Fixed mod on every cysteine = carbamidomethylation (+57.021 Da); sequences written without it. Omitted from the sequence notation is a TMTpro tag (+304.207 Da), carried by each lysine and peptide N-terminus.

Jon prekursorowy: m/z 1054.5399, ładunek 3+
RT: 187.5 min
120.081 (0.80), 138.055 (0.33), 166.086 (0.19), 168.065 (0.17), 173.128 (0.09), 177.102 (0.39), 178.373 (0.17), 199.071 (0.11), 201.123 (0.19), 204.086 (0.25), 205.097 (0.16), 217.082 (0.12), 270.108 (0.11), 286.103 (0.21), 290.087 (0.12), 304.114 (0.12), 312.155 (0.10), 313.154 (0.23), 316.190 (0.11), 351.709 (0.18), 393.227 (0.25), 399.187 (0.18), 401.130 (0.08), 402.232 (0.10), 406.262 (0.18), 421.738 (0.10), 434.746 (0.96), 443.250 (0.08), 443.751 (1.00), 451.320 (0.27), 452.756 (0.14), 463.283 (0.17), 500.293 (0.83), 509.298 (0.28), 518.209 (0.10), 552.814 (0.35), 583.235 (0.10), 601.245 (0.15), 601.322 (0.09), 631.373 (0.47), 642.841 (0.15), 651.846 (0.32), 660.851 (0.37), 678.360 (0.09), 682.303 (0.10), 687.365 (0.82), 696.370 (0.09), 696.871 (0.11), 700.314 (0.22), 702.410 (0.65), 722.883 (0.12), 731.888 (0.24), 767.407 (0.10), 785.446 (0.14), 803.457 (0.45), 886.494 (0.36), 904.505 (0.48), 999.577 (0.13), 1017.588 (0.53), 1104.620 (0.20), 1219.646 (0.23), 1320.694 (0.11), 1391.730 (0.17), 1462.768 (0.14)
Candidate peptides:
  TGPAATTLSDTAAAESLVDSSEVTVIGFF (99%)
Calculated monoisotopic mass: 3160.5988 Da
Share of listed intensity explained: 37%
Organism: Mus musculus
Measured neutral mass: 3160.598 Da
Specificity: one end was not made by the enzyme
Assignments: 120.081 immonium F, 702.410 b5+, 1017.588 b8+, 904.505 b7+, 631.373 b4+, 803.457 b6+, 886.494 b7-H2O+, 313.154 y2+, 1219.646 b10+, 286.103 internal SDT-H2O, 1104.620 b9+, 166.086 y1+, 406.262 b1+, 1391.730 b12+, 463.283 b2+, 1462.768 b13+, 785.446 b6-H2O+, 999.577 b8-H2O+, 304.114 internal SDT, 1320.694 b11+

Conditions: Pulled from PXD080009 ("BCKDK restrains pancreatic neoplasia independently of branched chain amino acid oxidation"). The sample was sourced from Mus musculus. The sample: material: pancreas tissue; extract: phosphopeptide enrichment (Fe-NTA). Protein digestion was performed with trypsin. The instrument was Orbitrap Fusion Lumos, and the fragmentation method was HCD.